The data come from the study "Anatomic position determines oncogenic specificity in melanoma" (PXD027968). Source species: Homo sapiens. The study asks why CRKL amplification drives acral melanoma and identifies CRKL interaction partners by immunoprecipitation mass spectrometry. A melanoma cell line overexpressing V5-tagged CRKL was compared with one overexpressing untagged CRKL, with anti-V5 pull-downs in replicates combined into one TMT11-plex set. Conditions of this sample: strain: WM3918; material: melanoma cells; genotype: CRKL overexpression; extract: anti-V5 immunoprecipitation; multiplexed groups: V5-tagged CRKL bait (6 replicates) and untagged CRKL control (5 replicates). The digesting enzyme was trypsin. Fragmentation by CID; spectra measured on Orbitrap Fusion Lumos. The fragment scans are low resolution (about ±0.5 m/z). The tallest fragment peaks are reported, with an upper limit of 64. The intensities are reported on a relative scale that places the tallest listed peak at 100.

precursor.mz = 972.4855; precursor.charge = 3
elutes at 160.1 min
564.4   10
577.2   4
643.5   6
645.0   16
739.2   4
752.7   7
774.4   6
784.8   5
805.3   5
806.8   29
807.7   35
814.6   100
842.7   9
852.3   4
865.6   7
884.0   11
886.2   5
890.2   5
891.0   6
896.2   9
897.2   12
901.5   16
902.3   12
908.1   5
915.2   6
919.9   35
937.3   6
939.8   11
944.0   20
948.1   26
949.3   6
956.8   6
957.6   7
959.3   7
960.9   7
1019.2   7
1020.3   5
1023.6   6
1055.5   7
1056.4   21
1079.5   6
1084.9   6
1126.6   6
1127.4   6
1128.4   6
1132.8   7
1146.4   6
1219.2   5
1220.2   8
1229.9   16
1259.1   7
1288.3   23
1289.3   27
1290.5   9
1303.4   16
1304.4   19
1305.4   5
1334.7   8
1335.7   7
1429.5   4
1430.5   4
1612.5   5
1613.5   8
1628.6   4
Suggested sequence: [+229.1629]-YPSPPMGSVSAPNLPTAEDNLE[-18.0106]YVR (0.10) or [+229.1629]-YPSPPMGSVSAPNLPTAE[-18.0106]DNLEYVR (0.10) or [+229.1629]-YPSPPMGSVSAPNLPTAED[-18.0106]NLEYVR (0.10) or [+229.1629]-YPSPPMGSVSAPNLPT[-18.0106]AEDNLEYVR (0.05)
Same sequence; the site is what is uncertain.
Annotation for the leading candidate: {"890.2": "y7", "1019.2": "y8 +E", "1288.3": "y11 +PTA", "645.0": "y11^2", "1612.5": "y14 +PNL", "806.8": "y14^2", "842.7": "y15^2 +A", "577.2": "b3 +[+229.1629]-YPS", "959.3": "b7", "1303.4": "b11", "814.6": "b14^2 +PNL", "1127.4": "b9-18", "805.3": "b14-18^2", "939.8": "b17-18^2", "1020.3": "y8 M+1", "1128.4": "b9-18 M+1"}